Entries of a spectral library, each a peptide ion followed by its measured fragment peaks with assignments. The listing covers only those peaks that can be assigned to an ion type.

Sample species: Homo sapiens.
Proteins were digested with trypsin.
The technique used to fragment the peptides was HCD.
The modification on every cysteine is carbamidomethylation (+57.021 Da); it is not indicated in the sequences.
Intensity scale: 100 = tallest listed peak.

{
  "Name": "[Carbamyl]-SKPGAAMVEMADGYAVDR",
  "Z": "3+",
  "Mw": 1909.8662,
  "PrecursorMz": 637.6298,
  "peakList": [[136.08, 39, "Imm-Y"], [155.08, 9, "int PG"], [158.09, 5, "y1-NH3+"], [175.09, 4, "int AM-CO"], [175.12, 58, "y1+"], [187.07, 4, "int AD"], [201.12, 5, "int VE-CO"], [203.09, 5, "int AM"], [226.12, 12, "int PGA"], [229.12, 10, "int VE"], [273.12, 9, "y2-NH3+"], [290.14, 16, "y2+"], [297.16, 17, "int PGAA"], [318.11, 4, "int MAD"], [336.12, 4, "int DGY"], [372.19, 4, "y3-NH3+"], [389.21, 21, "y3+"], [428.20, 22, "int PGAAM"], [460.25, 55, "y4+"], [527.27, 16, "int PGAAMV"], [555.29, 16, "b6+"], [623.31, 26, "y5+"], [668.32, 8, "b7-H2O+"], [680.34, 100, "y6+"], [686.33, 30, "b7+"], [767.39, 4, "b8-H2O+"], [778.35, 4, "y15++"], [795.36, 83, "y7+"], [848.38, 4, "y8-H2O+"], [866.40, 52, "y8+"], [897.42, 4, "b9-NH3+"], [914.44, 28, "b9+"], [997.44, 27, "y9+"], [1108.47, 4, "y10-H2O+"], [1126.49, 11, "y10+"]]
}
Confidence: high